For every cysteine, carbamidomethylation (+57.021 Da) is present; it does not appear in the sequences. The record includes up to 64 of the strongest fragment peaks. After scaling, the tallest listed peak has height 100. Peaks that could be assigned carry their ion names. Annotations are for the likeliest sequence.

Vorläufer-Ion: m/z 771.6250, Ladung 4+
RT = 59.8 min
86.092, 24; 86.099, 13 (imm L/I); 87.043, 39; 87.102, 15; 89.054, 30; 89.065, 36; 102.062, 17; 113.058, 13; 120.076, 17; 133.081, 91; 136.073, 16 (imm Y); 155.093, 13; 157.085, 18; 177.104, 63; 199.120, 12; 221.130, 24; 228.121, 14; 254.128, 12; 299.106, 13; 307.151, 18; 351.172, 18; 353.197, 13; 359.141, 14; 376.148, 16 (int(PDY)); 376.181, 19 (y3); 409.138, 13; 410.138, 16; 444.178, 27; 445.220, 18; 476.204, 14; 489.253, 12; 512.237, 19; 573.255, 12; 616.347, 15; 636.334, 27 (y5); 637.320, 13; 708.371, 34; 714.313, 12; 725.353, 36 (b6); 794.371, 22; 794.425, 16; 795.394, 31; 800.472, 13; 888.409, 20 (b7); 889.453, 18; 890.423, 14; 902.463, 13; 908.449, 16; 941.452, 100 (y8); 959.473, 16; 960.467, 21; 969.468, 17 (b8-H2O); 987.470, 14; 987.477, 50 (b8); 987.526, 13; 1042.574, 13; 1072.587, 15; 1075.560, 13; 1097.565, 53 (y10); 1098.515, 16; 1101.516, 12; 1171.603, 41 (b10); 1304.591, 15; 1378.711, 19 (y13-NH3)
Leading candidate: ENRLPDYVIACVGGGSNAIGVFSAFLNDK
Confidence: 90%
Lower-ranked matches: nothing close
Error: -15.3 ppm
Share of listed intensity explained: 30%
Source protein: Tryptophan synthase beta chain (trpB, A0A1A9H9F2)
Residues: 218-246
Neutral mass: 3082.471 Da
Order not shown by the fragments: E1-D6, I9-A10, C11-I19, G20-V21, F22-A24, F25-L26, N27-K29

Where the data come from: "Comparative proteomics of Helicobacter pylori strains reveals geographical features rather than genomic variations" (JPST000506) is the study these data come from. Experimental condition: organism: Helicobacter pylori. The peptides come from proteins digested with trypsin.